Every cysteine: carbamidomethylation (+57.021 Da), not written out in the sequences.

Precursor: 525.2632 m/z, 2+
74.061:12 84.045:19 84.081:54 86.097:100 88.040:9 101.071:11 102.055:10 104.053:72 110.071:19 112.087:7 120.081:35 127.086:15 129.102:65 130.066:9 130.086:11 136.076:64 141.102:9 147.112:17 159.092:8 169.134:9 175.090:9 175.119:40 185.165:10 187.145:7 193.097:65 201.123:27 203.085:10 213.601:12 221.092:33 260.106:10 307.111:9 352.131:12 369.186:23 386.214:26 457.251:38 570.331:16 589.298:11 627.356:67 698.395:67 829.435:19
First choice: GYMAGLAPNR (0.99)
Elemental formula: C45H72N14O13S | Mass error: -0.5 ppm | Matched intensity: 64% | Bonds covered: 7 of 9 | Source protein: glutamine--fructose-6-phosphate transaminase (isomerizing) (DPMN_029945, A0A9D4RHL1) | Protein positions: 200-209 | Neutral mass: 1048.512 Da
Assignments:
86.097 → immonium L/I
104.053 → immonium M
698.395 → y7+
627.356 → y6+
193.097 → a2+
136.076 → immonium Y
175.119 → y1+
457.251 → y4+
221.092 → b2+
386.214 → y3+
369.186 → y3-NH3+
829.435 → y8+
570.331 → y5+
352.131 → b3+
260.106 → int MAG
203.085 → int MA
175.090 → int MA-CO
112.087 → immonium R-NH3

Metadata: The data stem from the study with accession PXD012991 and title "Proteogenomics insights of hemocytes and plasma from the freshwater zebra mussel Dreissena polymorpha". Material from Dreissena polymorpha was analysed. Digest: trypsin. The mass spectrometer was Q Exactive.